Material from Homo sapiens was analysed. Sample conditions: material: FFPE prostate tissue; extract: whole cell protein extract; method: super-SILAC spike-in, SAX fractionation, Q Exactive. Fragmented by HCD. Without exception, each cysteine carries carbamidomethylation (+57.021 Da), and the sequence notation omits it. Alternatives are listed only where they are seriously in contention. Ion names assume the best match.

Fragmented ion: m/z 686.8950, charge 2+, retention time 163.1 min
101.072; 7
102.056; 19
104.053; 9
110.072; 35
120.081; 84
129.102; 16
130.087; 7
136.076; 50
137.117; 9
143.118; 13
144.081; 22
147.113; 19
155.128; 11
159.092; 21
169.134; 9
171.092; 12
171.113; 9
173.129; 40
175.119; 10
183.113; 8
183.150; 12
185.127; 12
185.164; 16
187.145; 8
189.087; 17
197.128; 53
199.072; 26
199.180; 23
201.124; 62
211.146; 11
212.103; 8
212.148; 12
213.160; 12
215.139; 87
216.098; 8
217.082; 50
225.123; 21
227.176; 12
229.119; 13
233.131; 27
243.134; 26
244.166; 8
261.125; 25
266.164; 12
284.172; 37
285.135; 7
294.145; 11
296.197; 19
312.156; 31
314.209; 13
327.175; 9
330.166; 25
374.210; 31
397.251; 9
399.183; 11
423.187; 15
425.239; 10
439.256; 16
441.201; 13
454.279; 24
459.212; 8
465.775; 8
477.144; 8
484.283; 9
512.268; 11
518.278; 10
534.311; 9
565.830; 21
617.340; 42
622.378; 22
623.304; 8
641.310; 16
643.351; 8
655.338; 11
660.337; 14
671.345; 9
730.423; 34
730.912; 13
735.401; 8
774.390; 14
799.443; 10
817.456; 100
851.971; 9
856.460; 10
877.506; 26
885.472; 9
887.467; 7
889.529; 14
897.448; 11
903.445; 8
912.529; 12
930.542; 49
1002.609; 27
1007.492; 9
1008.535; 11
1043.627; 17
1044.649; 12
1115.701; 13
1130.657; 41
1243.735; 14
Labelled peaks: 102.056 -> a1; 110.072 -> Imm-H; 129.102 -> y1-H2O; 130.087 -> y1-NH3; 136.076 -> Imm-Y; 147.113 -> y1; 215.139 -> a2; 225.123 -> b2-H2O; 243.134 -> b2; 284.172 -> y2; 296.197 -> LSL-H2O internal; 312.156 -> b3-H2O; 314.209 -> LSL internal; 330.166 -> b3; 397.251 -> y3; 425.239 -> b4-H2O; 454.279 -> y4; 465.775 -> y8++; 565.830 -> y10++; 617.340 -> y5; 622.378 -> y11++; 730.423 -> y6; 799.443 -> y7-H2O; 817.456 -> y7; 912.529 -> y8-H2O; 930.542 -> y8; 1043.627 -> y9; 1130.657 -> y10; 1243.735 -> y11
Proposed sequence: ELSLLSLYGIHK, probability 0.99
Explained intensity: 42%
Source protein: Prostatic acid phosphatase (ACP3, P15309)
Position in protein: 240-251
Observed mass: 1371.775 Da